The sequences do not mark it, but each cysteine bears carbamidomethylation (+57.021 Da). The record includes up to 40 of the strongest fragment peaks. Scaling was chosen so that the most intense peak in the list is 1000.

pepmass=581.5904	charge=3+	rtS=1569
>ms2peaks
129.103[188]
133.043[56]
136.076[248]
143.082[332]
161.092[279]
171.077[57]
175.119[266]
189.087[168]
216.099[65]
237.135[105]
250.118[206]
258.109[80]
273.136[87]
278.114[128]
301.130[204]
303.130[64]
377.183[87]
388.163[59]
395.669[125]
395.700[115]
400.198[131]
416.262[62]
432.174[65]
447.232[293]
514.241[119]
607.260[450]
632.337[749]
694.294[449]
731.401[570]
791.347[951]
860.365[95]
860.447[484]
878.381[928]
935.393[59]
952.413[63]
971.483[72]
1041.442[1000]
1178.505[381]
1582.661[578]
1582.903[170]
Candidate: STNYVHYSPSCGSQR, 0.99
Calculated mass: 1741.7478 Da
Share of listed intensity explained: 66%
Bonds covered: 10 of 14
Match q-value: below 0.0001
Protein match: SBF2 domain-containing protein (A0A3Q0KMZ7)
Protein positions: 144-158
Protein's organism: Schistosoma mansoni
Precursor neutral mass: 1741.749 Da
Annotated peaks:
133.043,Imm-C(cam)
136.076,Imm-Y
161.092,a2
171.077,b2-H2O
175.119,y1
189.087,b2
216.099,int(TN)
237.135,int(VH)
250.118,int(NY-CO)
273.136,int(HY-CO)
278.114,int(NY)
301.130,int(HY)
303.130,b3
377.183,int(NYV)
388.163,int(HYS)
400.198,int(YVH)
447.232,y4
514.241,int(NYVH)
607.260,y5
694.294,y6
791.347,y7
860.365,y8-H2O
878.381,y8
935.393,b8-NH3
952.413,b8
1041.442,y9
1178.505,y10

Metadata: Organism of origin: Schistosoma mansoni. Recorded for this sample: material: esophageal fragment; time: adult, 45 days after mouse infection. Protease used: trypsin.